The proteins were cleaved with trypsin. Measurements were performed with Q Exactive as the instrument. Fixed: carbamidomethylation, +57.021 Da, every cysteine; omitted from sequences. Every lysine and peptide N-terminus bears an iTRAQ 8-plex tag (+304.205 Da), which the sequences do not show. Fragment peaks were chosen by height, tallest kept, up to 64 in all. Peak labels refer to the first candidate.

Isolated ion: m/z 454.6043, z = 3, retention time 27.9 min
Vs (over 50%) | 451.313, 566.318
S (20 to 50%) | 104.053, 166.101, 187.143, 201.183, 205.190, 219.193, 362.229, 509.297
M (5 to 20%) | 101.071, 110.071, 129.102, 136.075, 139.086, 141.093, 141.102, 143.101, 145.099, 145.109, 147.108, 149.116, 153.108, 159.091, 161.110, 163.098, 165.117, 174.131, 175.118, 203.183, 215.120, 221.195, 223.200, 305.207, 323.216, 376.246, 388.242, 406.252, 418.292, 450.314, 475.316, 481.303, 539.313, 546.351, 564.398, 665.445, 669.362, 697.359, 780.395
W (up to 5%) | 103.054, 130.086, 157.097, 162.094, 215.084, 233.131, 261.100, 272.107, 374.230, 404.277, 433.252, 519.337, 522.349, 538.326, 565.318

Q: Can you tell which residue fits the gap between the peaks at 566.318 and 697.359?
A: The spacing of 131.041 matches methionine (M), whose residue mass is 131.040.

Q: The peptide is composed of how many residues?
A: Peptide length = 7 residues.

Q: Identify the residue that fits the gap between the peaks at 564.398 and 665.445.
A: The interval measures 101.047 and matches threonine (T), residue mass 101.048.

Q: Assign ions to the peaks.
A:
451.313 → y1
564.398 → y2
665.445 → y3
362.229 → b1
509.297 → b2
566.318 → b3
697.359 → b4
780.395 → b5-H2O
481.303 → a2
538.326 → a3
669.362 → a4
104.053 → imm(M)
305.207 → tag ion

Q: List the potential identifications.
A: {"GFGMTLK": "99%"}

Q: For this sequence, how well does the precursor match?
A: The error is -6.4 ppm, given a calculated m/z of 454.6072.

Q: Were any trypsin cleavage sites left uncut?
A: Missed cleavages: none.

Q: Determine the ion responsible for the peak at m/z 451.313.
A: m/z 451.313: y1, the last residue (K), charge 1+.

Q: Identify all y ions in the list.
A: y1, y2 and y3.